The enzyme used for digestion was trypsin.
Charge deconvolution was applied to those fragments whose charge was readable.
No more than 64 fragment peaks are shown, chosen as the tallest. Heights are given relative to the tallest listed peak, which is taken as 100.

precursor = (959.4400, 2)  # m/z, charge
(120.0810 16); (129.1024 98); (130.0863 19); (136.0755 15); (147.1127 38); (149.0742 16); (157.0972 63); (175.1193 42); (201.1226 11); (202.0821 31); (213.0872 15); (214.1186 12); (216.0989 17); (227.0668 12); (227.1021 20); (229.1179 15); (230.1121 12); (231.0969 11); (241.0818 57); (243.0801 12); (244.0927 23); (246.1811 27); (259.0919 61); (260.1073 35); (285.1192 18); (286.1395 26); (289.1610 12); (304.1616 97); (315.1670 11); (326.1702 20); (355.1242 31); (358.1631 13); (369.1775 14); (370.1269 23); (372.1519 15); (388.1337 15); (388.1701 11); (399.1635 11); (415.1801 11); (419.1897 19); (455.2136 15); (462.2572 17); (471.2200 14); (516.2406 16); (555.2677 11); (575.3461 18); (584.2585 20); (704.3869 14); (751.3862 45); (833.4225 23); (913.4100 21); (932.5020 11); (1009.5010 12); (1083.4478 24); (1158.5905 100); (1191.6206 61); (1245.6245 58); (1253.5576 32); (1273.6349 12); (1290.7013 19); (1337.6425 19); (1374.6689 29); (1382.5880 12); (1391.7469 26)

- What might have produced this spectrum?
  GVEEEESPEVEELTDVK (99%)

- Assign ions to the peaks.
  * 147.1127 = y1
* 246.1811 = y2
* 462.2572 = y4
* 575.3461 = y5
* 704.3869 = y6
* 833.4225 = y7
* 932.5020 = y8
* 1158.5905 = y10
* 1245.6245 = y11
* 1374.6689 = y12
* 157.0972 = b2
* 286.1395 = b3
* 415.1801 = b4
* 130.0863 = y1-17
* 129.1024 = a2
* 326.1702 = int(PEV)
* 358.1631 = int(VEE)
* 370.1269 = int(EEE-18)
* 388.1337 = int(EEE)
* 455.2136 = int(PEVE)
* 584.2585 = int(PEVEE)